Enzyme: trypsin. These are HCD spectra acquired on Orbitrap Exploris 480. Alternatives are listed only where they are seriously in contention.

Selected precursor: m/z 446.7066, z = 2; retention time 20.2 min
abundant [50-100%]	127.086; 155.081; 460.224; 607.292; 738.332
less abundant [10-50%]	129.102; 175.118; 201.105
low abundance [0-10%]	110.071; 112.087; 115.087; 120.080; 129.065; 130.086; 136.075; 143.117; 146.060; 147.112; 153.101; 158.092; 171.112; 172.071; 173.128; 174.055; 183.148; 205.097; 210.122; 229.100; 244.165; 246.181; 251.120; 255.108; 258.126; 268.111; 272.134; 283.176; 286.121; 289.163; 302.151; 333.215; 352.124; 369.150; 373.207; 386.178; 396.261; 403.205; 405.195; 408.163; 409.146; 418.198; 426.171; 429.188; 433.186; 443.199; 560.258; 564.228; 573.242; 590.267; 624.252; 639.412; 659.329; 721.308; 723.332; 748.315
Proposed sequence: GPMFGNNR [secure]
Modified residues: none; Calculated monoisotopic mass: 891.4021 Da; Mass error: -3.9 ppm; Share of listed intensity explained: 81%; Backbone bonds with an ion: 7 of 7; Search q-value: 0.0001; Neutral mass: 891.399 Da
Assigned peaks: 175.12 = y1; 289.16 = y2; 403.21 = y3; 460.22 = y4; 607.29 = y5; 738.33 = y6; 418.20 = y7^2+; 155.08 = b2; 286.12 = b3; 433.19 = b4; 158.09 = y1-NH3; 272.13 = y2-NH3; 386.18 = y3-NH3; 443.20 = y4-NH3; 590.27 = y5-NH3; 721.31 = y6-NH3; 268.11 = b3-H2O; 127.09 = a2; 258.13 = a3; 405.20 = a4; 172.07 = internal GN; 201.11 = internal PM-CO; 205.10 = internal FG; 229.10 = internal PM; 112.09 = immonium R-NH3; 120.08 = immonium F